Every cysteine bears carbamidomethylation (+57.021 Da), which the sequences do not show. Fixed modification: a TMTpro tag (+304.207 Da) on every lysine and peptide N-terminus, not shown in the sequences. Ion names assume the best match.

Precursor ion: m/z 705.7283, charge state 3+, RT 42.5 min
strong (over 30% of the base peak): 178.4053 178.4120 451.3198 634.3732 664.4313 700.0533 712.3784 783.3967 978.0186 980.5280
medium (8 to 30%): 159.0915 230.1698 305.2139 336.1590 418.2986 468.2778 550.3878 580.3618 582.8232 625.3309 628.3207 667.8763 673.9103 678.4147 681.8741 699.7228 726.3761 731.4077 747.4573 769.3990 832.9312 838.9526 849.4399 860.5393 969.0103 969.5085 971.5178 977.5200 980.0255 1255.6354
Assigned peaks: {"y1": 451.3198, "y2": 550.3878, "y3": 664.4313, "y8": 1255.6354, "y8++": 628.3207, "y12++": 849.4399, "b1": 418.2986, "b3": 634.3732, "b4": 747.4573, "b5": 860.5393, "b10++": 726.3761, "b11++": 783.3967, "b12++": 832.9312, "precursor-H2O+++": 699.7228, "precursor-NH3+++": 700.0533, "cleaved tag": 305.2139}
Candidate sequences:
1. LTDIINND(-18.01)HENVK: 55%
2. LTDIINNDHE(-18.01)NVK: 30%
Localization is not certain.
From protein: Glycerol-3-phosphate dehydrogenase 1-like protein (GPD1L, Q8N335) | Position in protein: 52-64 | Neutral mass: 2114.163 Da

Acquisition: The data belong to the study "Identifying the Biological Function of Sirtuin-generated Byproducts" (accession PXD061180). Organism: Homo sapiens. Experimental condition: strain: HCT116; material: cell lysate; extract: soluble fraction after 48-58 °C heat gradient; multiplexed treatments: water control, O-acetyl-ADP-ribose, ADP-ribose, nicotinamide, NAD, AMP (1 mM each). Digest: trypsin. The peptide ions were fragmented by HCD; the mass spectrometer was Orbitrap Fusion Lumos.